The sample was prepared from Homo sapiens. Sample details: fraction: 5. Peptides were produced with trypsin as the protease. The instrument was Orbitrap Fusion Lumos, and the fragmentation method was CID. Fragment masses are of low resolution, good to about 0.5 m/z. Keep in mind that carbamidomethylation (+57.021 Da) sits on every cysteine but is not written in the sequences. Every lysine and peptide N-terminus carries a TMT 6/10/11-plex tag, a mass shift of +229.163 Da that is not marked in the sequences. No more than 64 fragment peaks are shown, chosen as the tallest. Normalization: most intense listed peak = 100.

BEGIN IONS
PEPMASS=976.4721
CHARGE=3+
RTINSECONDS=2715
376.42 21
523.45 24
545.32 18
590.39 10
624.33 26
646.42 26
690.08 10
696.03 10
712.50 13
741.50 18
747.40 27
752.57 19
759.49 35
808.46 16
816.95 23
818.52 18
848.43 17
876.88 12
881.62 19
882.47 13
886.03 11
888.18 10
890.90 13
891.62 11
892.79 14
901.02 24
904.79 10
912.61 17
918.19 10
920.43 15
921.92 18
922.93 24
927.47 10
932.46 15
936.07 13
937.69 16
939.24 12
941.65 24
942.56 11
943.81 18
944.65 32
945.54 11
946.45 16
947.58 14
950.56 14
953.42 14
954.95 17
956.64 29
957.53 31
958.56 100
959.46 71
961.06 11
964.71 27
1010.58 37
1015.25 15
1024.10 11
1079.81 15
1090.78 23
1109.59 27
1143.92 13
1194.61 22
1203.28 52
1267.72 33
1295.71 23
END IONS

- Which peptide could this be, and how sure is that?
  NSSTQTQNGNENQGEVEEQTFK (prob. 0.99)

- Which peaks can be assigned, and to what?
  376.42: y1, 523.45: y2, 624.33: y3, 696.03: b11++, 712.50: y10++, 747.40: b5, 752.57: y4, 816.95: b13++, 848.43: b6, 881.62: y5, 882.47: y5 isotope, 890.90: y13++, 958.56: b7-H2O, 1010.58: y6, 1015.25: b17-H2O++, 1024.10: b17++, 1109.59: y7, 1203.28: b20++, 1267.72: b21-H2O++, 1295.71: y9

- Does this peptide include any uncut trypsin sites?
  Zero missed sites.

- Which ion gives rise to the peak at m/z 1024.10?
  The ion at m/z 1024.10 is b17++, corresponding to the first 17 residues (NSSTQTQNGNENQGEVE), charge 2+.

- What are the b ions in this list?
  b5, b6, b11, b13, b17 and b20.

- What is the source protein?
  A-kinase anchor protein 9 (AKAP9, Q99996), residues 1680 to 1701.